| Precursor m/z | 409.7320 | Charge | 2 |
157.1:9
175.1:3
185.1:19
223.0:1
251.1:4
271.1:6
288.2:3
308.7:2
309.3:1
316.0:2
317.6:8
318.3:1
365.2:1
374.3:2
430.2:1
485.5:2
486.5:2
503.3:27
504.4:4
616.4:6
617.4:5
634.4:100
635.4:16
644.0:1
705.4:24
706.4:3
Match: IAMNTIR (confident, 99%)
Mods: none; Molecular formula: C34H63N11O10S; Theoretical neutral mass: 817.4480 Da; Explained intensity: 84%; Backbone bonds with an ion: 5 of 6; Source protein: Nucleoid occlusion protein (noc, P37524); Species: Bacillus subtilis
Annotation:
175.1 → y1 +R
503.3 → y4 +NTI
634.4 → y5 +M
317.6 → y5²⁺
705.4 → y6 +A
185.1 → b2 +IA
430.2 → b4 +MN
157.1 → a2 or y1-H2O
504.4 → y4 iso1
635.4 → y5 iso1
706.4 → y6 iso1

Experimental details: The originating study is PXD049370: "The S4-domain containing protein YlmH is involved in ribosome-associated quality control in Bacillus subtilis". Taxon: Bacillus subtilis subsp. subtilis str. 168. Proteolysis was carried out with trypsin. Acquisition instrument: Q Exactive Plus. Fragment m/z values are accurate only to about 0.5.